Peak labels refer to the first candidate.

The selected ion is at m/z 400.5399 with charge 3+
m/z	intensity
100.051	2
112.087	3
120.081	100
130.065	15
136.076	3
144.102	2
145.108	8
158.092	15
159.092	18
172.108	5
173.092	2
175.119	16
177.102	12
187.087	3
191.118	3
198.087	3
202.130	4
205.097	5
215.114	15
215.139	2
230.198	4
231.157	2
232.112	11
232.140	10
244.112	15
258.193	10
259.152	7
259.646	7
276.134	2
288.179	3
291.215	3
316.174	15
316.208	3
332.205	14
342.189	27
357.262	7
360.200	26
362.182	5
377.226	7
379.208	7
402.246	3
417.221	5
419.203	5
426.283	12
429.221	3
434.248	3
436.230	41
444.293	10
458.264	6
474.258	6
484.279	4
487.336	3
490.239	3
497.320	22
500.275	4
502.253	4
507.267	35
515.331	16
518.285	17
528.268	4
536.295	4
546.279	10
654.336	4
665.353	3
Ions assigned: immonium R-NH3 at 112.087, immonium F at 120.081, intact tag at 145.108, y1-NH3 at 158.092, immonium W at 159.092, y1 at 175.119, int(GF-CO) at 177.102, b1 at 202.130, int(GF) at 205.097, y2-NH3 at 215.114, a2 at 231.157, y2 at 232.140, b2 at 259.152, int(FAG) at 276.134, a3 at 332.205, b3-H2O at 342.189, b3 at 360.200, y3-NH3 at 362.182, y3 at 379.208, y4-NH3 at 419.203, y4 at 436.230, y5-NH3 at 490.239, y5 at 507.267, a4 at 518.285, b4-H2O at 528.268, b4 at 546.279, y6 at 654.336
Possible sequences:
  [iTRAQ4plex]-GGTWFAGFGR: 99%
Molecular formula: C54[13C]3H78N15[15N]O13; Calculated monoisotopic mass: 1198.6005 Da; Error: -2.2 ppm; Bond coverage: 9 of 9; From protein: NADH dehydrogenase [ubiquinone] flavoprotein 1, mitochondrial (Ndufv1, Q91YT0); Location: 258-267; Stretches of unproven order: none

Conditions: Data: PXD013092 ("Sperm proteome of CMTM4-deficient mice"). Species: Mus musculus. Recorded for this sample: material: sperm; itraq mix: Cmtm4 knockout and wild type. Peptides were produced with trypsin as the protease. Spectra were acquired on Q Exactive.